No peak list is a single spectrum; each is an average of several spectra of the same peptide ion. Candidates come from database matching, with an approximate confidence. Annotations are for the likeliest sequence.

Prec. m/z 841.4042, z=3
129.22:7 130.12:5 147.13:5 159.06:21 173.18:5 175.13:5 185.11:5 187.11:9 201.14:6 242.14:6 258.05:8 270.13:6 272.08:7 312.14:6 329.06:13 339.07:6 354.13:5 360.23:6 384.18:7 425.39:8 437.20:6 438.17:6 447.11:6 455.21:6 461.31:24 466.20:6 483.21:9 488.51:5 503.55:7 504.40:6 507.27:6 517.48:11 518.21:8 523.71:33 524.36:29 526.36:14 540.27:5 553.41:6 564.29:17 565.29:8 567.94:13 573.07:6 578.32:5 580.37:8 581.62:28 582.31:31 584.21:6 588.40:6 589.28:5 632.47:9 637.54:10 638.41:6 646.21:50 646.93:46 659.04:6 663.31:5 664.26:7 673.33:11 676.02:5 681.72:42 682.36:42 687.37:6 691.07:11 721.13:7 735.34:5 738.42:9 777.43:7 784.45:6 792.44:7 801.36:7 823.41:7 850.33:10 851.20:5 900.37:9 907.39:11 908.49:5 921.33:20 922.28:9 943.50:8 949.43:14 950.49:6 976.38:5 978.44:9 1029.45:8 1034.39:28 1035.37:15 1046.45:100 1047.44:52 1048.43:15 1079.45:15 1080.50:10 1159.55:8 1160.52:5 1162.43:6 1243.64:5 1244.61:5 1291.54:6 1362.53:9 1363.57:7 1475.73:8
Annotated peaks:
mz,ion
147.13,y1
159.06,a2
187.11,b2
360.23,y3
447.11,b4
461.31,b8^2
507.27,y4
524.36,y10^2
564.29,y5
565.29,y5 13C
581.62,b10^2
584.21,b5
646.21,b11^2
663.31,y6
681.72,b12^2
721.13,b6
738.42,b13^2
801.36,y15^2
850.33,b7
851.20,b7 13C
921.33,b8
922.28,b8 13C
1034.39,b9
1035.37,b9 13C
1162.43,b10
1291.54,b11
1362.53,b12
1363.57,b12 13C
1475.73,b13
Peptide call: SVEMHHEALQEALPGDN(deam)VGFNVK (prob. 0.70); SVEMHHEALQ(deam)EALPGDNVGFNVK (prob. 0.25)
The fragments leave the site open.
Protein's organism: Zea mays

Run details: Organism of origin: Zea mays. Fragmentation | HCD. Fragment masses are of low resolution, good to about 0.5 m/z.